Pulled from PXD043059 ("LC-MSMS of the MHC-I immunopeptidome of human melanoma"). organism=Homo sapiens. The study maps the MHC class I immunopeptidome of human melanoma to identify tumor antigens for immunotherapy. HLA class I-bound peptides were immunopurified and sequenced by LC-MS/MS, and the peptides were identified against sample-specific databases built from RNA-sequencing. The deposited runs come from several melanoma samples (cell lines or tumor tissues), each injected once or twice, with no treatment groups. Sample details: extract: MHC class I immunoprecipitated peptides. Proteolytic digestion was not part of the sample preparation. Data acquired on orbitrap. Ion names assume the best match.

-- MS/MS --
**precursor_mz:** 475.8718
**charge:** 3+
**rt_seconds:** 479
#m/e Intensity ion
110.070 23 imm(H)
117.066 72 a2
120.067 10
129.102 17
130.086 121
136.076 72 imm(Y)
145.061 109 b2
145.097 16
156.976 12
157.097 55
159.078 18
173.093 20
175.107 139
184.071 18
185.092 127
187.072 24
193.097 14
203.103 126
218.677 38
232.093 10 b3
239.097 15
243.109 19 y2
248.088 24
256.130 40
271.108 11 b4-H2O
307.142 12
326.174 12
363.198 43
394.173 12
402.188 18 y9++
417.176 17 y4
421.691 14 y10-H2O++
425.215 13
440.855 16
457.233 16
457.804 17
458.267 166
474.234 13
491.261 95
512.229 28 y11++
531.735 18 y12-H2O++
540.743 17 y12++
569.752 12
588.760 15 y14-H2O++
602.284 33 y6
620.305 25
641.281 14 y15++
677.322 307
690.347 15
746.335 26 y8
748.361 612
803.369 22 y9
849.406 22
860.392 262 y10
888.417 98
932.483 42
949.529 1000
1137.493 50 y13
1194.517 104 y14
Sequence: SGSGGGYGGGSGKSSHS (confidence 99%)
Error: +1.3 ppm
Matched intensity: 22%
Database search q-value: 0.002
Source protein: Keratin, type I cytoskeletal 9 (KRT9, P35527)
Position in protein: 607-623
Measured neutral mass: 1424.594 Da